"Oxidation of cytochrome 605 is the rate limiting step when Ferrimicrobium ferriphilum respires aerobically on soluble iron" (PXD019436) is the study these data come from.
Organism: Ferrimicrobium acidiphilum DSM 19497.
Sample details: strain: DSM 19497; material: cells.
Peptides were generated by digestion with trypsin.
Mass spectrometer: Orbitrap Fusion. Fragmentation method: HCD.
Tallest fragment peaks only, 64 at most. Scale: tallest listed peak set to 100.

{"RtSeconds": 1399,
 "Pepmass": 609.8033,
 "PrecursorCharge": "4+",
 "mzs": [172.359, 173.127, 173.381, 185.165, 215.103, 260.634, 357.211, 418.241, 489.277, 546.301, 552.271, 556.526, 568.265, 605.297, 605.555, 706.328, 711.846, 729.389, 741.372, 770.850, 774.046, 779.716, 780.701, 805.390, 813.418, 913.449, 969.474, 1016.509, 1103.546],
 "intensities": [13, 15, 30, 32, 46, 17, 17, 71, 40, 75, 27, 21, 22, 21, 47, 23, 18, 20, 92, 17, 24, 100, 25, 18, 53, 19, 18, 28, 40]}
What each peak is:
y7 729.389
y10 +ESA 1016.509
y11 +S 1103.546
y11++ 552.271
y14++ +YGV 711.846
y19++ 969.474
y23+++ 741.372
y24+++ +D 779.716
b2 +VD 215.103
prec-H2O++++ 605.297
prec-NH3++++ 605.555
First choice: VDGGGLIHHGAYGVSESASTHGLSK
Probability: 0.90
Modified residues: none
Chemical formula: C104H162N32O36
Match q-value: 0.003
Protein: Penicillin-binding protein 4 (pbpE, A0A0D8FQP7)
Species: Ferrimicrobium acidiphilum
Stretches of unproven order: G3-L6, I7-A11, Y12-V14, E16-A18, S19-K25